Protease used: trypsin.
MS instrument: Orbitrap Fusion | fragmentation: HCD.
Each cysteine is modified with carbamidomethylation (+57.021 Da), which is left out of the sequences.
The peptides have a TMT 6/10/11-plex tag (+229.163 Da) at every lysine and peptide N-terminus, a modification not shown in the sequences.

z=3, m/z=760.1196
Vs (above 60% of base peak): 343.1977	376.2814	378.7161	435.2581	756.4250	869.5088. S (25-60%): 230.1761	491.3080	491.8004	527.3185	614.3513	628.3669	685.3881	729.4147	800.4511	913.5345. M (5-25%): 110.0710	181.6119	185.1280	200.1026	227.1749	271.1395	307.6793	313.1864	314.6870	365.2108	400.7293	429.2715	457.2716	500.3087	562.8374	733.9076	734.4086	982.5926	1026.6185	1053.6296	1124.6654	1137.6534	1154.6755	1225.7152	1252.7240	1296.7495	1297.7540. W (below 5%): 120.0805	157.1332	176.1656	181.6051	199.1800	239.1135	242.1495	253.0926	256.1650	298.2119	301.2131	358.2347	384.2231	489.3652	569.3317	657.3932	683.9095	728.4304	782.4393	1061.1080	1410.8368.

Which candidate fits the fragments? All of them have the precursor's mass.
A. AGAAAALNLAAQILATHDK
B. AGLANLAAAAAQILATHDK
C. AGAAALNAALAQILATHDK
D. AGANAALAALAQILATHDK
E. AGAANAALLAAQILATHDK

E; AGAANAALLAAQILATHDK. Matched b and y ion counts: 23 for A, 20 for B, 21 for C, 22 for D and 26 for E.

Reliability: 99%
Fragment annotation:
376.2814: y1
491.3080: y2
628.3669: y3
314.6870: y3^2+
729.4147: y4
365.2108: y4^2+
800.4511: y5
400.7293: y5^2+
913.5345: y6
457.2716: y6^2+
1026.6185: y7
1154.6755: y8
1225.7152: y9
1296.7495: y10
301.2131: b1
358.2347: b2
429.2715: b3
500.3087: b4
614.3513: b5
685.3881: b6
756.4250: b7
869.5088: b8
982.5926: b9
1053.6296: b10
1124.6654: b11
1252.7240: b12
782.4393: y5-H2O
1137.6534: y8-NH3
569.3317: y8-NH3^2+
657.3932: a6
728.4304: a7
157.1332: int. AL-CO
185.1280: int. AL
199.1800: int. LL-CO
200.1026: int. AQ
227.1749: int. LL
239.1135: int. TH
242.1495: int. QI
253.0926: int. HD
256.1650: int. AAL
271.1395: int. AAQ
298.2119: int. ALL
313.1864: int. AQI
110.0710: immonium H
1297.7540: y10 iso1